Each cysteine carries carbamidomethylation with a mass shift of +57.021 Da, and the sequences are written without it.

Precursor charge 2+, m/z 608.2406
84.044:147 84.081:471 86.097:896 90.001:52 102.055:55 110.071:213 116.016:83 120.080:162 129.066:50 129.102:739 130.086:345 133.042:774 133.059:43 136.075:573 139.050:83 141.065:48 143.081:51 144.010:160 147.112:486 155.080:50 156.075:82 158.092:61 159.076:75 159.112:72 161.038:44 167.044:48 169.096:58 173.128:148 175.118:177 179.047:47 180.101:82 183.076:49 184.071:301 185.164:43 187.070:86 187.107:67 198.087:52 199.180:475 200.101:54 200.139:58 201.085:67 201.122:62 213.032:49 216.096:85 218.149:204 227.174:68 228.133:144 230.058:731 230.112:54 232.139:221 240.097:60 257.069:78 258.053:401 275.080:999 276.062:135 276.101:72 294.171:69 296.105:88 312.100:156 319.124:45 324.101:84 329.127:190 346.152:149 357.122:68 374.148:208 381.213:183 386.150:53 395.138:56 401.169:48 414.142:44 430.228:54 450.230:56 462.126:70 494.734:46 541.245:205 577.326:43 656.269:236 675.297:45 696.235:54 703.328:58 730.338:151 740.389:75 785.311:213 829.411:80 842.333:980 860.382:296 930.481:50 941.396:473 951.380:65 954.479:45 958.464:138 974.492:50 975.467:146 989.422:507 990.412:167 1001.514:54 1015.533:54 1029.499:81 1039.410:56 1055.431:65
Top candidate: CNVGEDCYAK
Match confidence: 0.99
Molecular formula: C48H74N14O19S2; Bonds covered: 8 of 9; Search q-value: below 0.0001; Organism: Mytilus edulis; Observed mass: 1214.467 Da; Stretches of unproven order: C1-N2
Peak identities: y1 at 147.112, y2 at 218.149, y3 at 381.213, y4 at 541.245, y5 at 656.269, y6 at 785.311, y7 at 842.333, y8 at 941.396, b2 at 275.080, b3 at 374.148, y1-H2O at 129.102, y1-NH3 at 130.086, y2-H2O at 200.139, y2-NH3 at 201.122, b2-H2O at 257.069, b2-NH3 at 258.053, b3-NH3 at 357.122, b4-NH3 at 414.142, a1 at 133.042, a3 at 346.152, int CYA at 395.138, int GEDC at 462.126, immonium E-H2O at 84.044, immonium K-NH3 at 84.081, immonium E at 102.055, immonium Y at 136.075

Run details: Sample organism: Mytilus edulis. Protein cleavage by trypsin. Which instrument? Q Exactive.